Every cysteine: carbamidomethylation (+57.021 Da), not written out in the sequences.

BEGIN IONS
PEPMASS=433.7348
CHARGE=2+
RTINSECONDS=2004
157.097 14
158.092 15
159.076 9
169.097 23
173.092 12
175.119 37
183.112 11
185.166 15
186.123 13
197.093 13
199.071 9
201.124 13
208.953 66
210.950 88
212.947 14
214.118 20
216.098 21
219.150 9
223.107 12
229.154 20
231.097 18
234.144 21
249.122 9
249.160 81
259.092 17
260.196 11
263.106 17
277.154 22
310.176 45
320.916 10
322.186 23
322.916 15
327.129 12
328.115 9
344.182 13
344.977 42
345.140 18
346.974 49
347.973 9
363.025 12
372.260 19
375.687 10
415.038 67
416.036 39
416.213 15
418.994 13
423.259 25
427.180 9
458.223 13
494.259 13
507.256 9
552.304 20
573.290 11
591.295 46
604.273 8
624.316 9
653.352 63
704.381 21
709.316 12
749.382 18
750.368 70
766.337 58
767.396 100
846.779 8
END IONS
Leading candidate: VNTELYK
Match confidence: very high
Mods: none
Elemental formula: C39H63N9O13
Precursor mass error: +0.6 ppm
Matched intensity: 30%
Backbone bonds with an ion: 5 of 6
Precursor neutral mass: 865.455 Da
Residues the ladder does not order: Y6-K7
Fragment ions:
- 186.123: a2
- 197.093: b2-NH3
- 214.118: b2
- 310.176: y2
- 327.129: internal-NTE-H2O
- 344.182: internal-TEL
- 345.140: internal-NTE
- 375.687: y6-NH3++
- 423.259: y3
- 427.180: b4-NH3
- 458.223: internal-NTEL
- 552.304: y4
- 653.352: y5
- 749.382: y6-H2O
- 750.368: y6-NH3
- 767.396: y6

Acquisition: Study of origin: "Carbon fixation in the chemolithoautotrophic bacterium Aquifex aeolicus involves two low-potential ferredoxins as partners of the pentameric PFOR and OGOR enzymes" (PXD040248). Sample source (organism): Aquifex aeolicus. Experimental condition: strain: VF5; material: cells; medium: SME mineral medium with thiosulfate under H2/CO2; time: late exponential phase; extract: total protein extract (5% SDS), S-Trap digestion. Peptides were generated by digestion with trypsin. Instrument and fragmentation method: Q Exactive, HCD.